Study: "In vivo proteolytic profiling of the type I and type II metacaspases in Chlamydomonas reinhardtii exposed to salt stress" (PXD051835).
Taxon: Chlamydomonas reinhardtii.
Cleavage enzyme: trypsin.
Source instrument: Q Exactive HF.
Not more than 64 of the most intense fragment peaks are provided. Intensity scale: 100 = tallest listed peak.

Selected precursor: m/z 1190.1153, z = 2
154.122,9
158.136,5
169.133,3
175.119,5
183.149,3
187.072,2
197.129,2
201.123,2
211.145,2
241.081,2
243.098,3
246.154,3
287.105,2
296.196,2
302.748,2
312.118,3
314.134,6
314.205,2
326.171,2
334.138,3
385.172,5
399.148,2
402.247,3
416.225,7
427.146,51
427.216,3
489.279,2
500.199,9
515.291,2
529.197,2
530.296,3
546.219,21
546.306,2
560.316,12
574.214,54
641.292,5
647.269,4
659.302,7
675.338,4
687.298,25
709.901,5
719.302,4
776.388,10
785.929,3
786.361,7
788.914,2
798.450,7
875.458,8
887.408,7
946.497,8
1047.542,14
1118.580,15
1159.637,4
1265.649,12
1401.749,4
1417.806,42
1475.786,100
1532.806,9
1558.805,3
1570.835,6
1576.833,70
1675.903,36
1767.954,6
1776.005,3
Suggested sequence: QEADFIVTPLFATAVTDASGVAR
Certainty: high
Modifications: none; Molecular formula: C106H167N27O35; Theoretical neutral mass: 2378.2118 Da; Backbone bonds with an ion: 15 of 22; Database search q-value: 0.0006; From protein: Alpha-2-macroglobulin domain-containing protein (CHLRE_16g677765v5, A0A2K3CVV8); Taxon: Chlamydomonas reinhardtii; Neutral mass: 2378.216 Da
Peak labels: 175.12 (y1+); 183.15 (internal-PL-CO); 187.07 (internal-AD); 201.12 (internal-VT); 211.15 (internal-PL); 241.08 (b2-NH3+); 246.15 (y2+); 296.20 (internal-IVT-H2O); 312.12 (b3-NH3+); 314.21 (internal-IVT); 334.14 (internal-ADF); 402.25 (y4+); 427.15 (b4-NH3+); 489.28 (y5+); 530.30 (internal-PLFAT); 560.32 (y6+); 574.21 (b5-NH3+); 675.34 (y7+); 687.30 (b6-NH3+); 776.39 (y8+); 786.36 (b7-NH3+); 788.91 (y16++); 875.46 (y9+); 887.41 (b8-NH3+); 946.50 (y10+); 1047.54 (y11+); 1118.58 (y12+); 1265.65 (y13+); 1475.79 (y15+); 1576.83 (y16+); 1675.90 (y17+)